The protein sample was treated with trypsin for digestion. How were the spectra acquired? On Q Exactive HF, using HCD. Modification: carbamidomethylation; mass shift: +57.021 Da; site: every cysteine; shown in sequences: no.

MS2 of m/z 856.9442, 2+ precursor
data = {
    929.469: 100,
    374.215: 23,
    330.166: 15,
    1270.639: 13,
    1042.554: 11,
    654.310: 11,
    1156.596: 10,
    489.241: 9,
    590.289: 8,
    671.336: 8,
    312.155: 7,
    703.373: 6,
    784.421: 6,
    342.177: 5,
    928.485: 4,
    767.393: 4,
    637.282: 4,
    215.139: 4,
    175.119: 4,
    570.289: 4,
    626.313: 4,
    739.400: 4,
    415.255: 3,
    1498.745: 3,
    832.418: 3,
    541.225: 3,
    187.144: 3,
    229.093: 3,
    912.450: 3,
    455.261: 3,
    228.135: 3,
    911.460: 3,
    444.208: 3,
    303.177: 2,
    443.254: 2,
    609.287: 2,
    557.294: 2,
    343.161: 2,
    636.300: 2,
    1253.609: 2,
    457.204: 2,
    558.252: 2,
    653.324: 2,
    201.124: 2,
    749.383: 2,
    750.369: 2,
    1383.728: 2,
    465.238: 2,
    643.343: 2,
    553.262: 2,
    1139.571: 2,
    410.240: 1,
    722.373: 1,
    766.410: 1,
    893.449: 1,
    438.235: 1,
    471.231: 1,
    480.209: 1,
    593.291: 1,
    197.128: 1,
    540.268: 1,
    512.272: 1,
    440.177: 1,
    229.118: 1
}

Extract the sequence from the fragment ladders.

The 2+ precursor ion, m/z 856.9442, has neutral mass 1711.874 Da.

y ions read from the C-terminal end; the starting point is water plus a proton (19.018):
y1 175.119: +156.101 = R
y2 303.177: +128.058 = Q
y3 374.215: +71.038 = A
y4 489.241: +115.026 = possibly D
y5 590.289: +101.048 = T
y6 703.373: +113.084 = L/I
y7 832.418: +129.045 = E
y8 929.469: +97.051 = P
y9 1042.554: +113.085 = L/I
y10 1156.596: +114.042 = N
y11 1270.639: +114.043 = N
y12 1383.728: +113.089 = L/I
y13 1498.745: +115.017 = D
The whole peptide (MH+) lies 214.14 above the last y ion, matching a mass that would fit L/I + T

The b series goes from the N-terminus, and its starting value is a proton (1.007):
b2 215.139: +214.132 = a mass that would fit L/I + T
b3 330.166: +115.027 = D
b4 443.254: +113.088 = L/I
b5 557.294: +114.040 = N
b6 671.336: +114.042 = N
b7 784.421: +113.085 = L/I

Partial sequence: {214.132}DLNNLPELT{115.026}AQR. Leu and Ile weigh the same, so both are written L.

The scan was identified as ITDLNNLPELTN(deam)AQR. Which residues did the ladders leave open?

The gap of 214.132 is IT, calculated 214.132.
The gap of 115.026 is N(deam), calculated 115.027.
Peptide mass: 1711.874 Da (calculated).

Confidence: 99%
Explained peaks: 929.469 is y8+ | 374.215 is y3+ | 330.166 is b3+ | 1270.639 is y11+ | 1042.554 is y9+ | 654.310 is b6-NH3+ | 1156.596 is y10+ | 489.241 is y4+ | 590.289 is y5+ | 671.336 is b6+ | 312.155 is b3-H2O+ | 703.373 is y6+ | 784.421 is b7+ | 342.177 is int LNN | 767.393 is b7-NH3+ | 215.139 is b2+ | 175.119 is y1+ | 570.289 is y10-NH3++ | 415.255 is a4+ | 1498.745 is y13+ | 832.418 is y7+ | 187.144 is a2+ | 229.093 is int NN | 912.450 is y8-NH3+ | 455.261 is int LNNL | 228.135 is int LN | 911.460 is y8-H2O+ | 444.208 is int TDLN | 303.177 is y2+ | 443.254 is b4+ | 557.294 is b5+ | 343.161 is int DLN | 1253.609 is y11-NH3+ | 457.204 is int DLNN | 653.324 is b6-H2O+ | 201.124 is int DL-CO | 1383.728 is y12+ | 465.238 is y8++ | 643.343 is a6+ | 1139.571 is y10-NH3+ | 766.410 is b7-H2O+ | 471.231 is y4-H2O+ | 197.128 is b2-H2O+ | 540.268 is b5-NH3+ | 229.118 is int DL